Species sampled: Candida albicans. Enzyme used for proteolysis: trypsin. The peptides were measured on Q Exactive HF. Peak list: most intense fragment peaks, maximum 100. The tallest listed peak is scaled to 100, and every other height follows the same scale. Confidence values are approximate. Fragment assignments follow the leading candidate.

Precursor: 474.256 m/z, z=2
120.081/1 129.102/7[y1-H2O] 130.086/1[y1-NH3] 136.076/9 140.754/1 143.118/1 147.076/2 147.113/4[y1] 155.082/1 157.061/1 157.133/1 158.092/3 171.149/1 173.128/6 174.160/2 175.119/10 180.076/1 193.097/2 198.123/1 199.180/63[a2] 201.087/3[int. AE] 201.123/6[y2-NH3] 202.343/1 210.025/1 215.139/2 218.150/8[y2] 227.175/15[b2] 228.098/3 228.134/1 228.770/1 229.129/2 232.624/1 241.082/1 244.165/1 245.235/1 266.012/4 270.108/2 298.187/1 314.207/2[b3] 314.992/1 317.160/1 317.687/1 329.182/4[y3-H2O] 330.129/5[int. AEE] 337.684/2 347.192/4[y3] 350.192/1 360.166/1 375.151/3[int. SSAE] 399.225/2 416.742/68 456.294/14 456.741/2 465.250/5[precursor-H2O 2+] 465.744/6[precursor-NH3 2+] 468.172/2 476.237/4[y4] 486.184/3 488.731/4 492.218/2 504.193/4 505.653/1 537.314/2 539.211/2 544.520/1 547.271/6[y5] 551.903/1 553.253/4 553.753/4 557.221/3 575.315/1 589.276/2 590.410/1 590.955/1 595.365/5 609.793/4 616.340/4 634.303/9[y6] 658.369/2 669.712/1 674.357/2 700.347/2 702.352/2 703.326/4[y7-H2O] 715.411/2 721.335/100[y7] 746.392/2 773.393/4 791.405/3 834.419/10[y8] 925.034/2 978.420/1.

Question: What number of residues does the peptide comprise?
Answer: 9 amino acid residues.

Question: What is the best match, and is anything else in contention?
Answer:
1. LISSAEEAK - confident, 99%

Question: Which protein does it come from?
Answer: Succinate--CoA ligase [ADP-forming] subunit beta, mitochondrial (LSC2, A0A1D8PTB5), residues 88 to 96.

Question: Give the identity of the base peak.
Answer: m/z: 721.335 | Ion: y7 | Description: the last 7 residues (SSAEEAK), charge 1+

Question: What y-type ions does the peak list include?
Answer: y1, y2, y3, y4, y5, y6, y7 and y8.